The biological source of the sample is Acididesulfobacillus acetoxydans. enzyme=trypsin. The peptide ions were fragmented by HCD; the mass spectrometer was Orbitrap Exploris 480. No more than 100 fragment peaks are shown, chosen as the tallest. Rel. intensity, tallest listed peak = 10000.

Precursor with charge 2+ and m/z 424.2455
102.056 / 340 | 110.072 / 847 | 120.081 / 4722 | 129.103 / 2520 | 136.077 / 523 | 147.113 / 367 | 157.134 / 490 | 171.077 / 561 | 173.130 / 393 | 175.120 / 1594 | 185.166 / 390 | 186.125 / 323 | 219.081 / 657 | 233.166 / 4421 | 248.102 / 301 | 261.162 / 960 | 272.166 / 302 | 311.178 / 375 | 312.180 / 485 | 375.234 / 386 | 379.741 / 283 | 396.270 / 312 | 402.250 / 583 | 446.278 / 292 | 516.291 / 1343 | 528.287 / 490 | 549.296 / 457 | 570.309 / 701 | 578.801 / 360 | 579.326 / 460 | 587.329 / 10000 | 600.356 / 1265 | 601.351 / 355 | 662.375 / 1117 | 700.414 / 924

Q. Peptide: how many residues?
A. Its length is 7 residues.

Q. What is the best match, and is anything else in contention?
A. FIANLNR
Conf.: very high

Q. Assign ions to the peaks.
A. [(175.120, "y1+"), (402.250, "y3+"), (516.291, "y4+"), (587.329, "y5+"), (700.414, "y6+"), (261.162, "b2+"), (570.309, "y5-NH3+"), (233.166, "a2+"), (120.081, "F immonium")]

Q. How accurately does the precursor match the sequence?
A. That is an error of +6.2 ppm, since the calculated m/z is 424.2429.

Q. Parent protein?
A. Deacetylase LmbE-like domain protein (DEACI_0216, A0A8S0X2Y1), residues 239 to 245.